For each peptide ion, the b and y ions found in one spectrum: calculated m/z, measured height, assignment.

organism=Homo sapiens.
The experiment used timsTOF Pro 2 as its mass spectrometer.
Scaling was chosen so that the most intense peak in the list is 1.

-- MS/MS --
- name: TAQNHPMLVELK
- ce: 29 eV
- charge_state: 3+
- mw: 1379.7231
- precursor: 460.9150
260.197: 0.762 = y(2)
389.239: 0.885 = y(3)
415.194: 0.669 = b(4)
483.776: 1.000 = y(8)++
488.308: 0.992 = y(4)
540.797: 0.815 = y(9)++
552.253: 0.615 = b(5)
601.392: 0.546 = y(5)
640.345: 0.600 = y(11)++
649.305: 0.631 = b(6)
732.432: 0.138 = y(6)
780.346: 0.400 = b(7)
829.485: 0.423 = y(7)
893.430: 0.516 = b(8)
966.544: 0.423 = y(8)
992.498: 0.400 = b(9)
1121.541: 0.523 = b(10)

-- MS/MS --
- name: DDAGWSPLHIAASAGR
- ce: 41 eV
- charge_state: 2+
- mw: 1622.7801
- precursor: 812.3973
302.098: 0.317 = b(3)
359.120: 0.457 = b(4)
390.210: 0.549 = y(4)
461.247: 0.482 = y(5)
532.284: 0.805 = y(6)
545.199: 1.000 = b(5)
632.231: 0.628 = b(6)
645.368: 0.634 = y(7)
782.427: 0.463 = y(8)
895.511: 0.537 = y(9)
979.427: 0.122 = b(9)
992.564: 0.701 = y(10)
1079.596: 0.744 = y(11)
1092.511: 0.171 = b(10)
1163.548: 0.219 = b(11)
1265.675: 0.390 = y(12)
1393.734: 0.262 = y(14)

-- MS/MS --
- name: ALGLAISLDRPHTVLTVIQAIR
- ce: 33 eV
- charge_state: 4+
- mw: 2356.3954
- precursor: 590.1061
242.150: 0.467 = b(3)
426.271: 0.557 = b(5)
487.299: 0.461 = y(4)
600.383: 1.000 = y(5)
699.451: 0.575 = y(6)
800.499: 0.928 = y(7)
866.515: 0.605 = y(15)++
910.031: 0.413 = y(16)++
913.583: 0.371 = y(8)
966.573: 0.461 = y(17)++
1002.092: 0.281 = y(18)++
1113.699: 0.317 = y(10)

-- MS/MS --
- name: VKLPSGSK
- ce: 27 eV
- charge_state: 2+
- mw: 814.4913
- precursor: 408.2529
291.166: 0.223 = y(3)
341.255: 0.161 = b(3)
378.198: 0.241 = y(4)
475.251: 1.000 = y(5)
582.361: 0.091 = b(6)
588.335: 0.498 = y(6)
669.393: 0.095 = b(7)
716.430: 0.122 = y(7)

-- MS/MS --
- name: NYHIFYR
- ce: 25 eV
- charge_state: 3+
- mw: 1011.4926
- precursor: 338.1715
338.182: 0.421 = y(2)
368.200: 0.061 = y(5)++
415.172: 0.251 = b(3)
485.251: 0.770 = y(3)
598.335: 1.000 = y(4)
735.394: 0.201 = y(5)

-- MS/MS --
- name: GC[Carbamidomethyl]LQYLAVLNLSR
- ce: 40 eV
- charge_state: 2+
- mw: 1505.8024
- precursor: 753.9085
218.059: 0.376 = b(2)
331.143: 0.202 = b(3)
375.235: 0.284 = y(3)
459.202: 0.209 = b(4)
489.278: 0.230 = y(4)
602.362: 0.354 = y(5)
622.265: 0.376 = b(5)
701.430: 0.354 = y(6)
735.349: 0.163 = b(6)
772.468: 1.000 = y(7)
806.387: 0.213 = b(7)
885.552: 0.532 = y(8)
905.455: 0.230 = b(8)
1048.615: 0.422 = y(9)
1176.674: 0.241 = y(10)
1289.758: 0.177 = y(11)

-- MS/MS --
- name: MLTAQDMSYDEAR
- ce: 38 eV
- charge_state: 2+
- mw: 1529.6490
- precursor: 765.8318
245.132: 0.221 = b(2)
246.156: 0.490 = y(2)
346.180: 0.151 = b(3)
375.199: 0.342 = y(3)
417.217: 0.242 = b(4)
490.226: 0.201 = y(4)
545.275: 0.235 = b(5)
653.289: 0.356 = y(5)
660.302: 0.232 = b(6)
740.321: 1.000 = y(6)
791.343: 0.134 = b(7)
871.361: 0.356 = y(7)
986.388: 0.842 = y(8)
1114.447: 0.188 = y(9)
1185.484: 0.312 = y(10)
1286.532: 0.117 = y(11)
1399.616: 0.201 = y(12)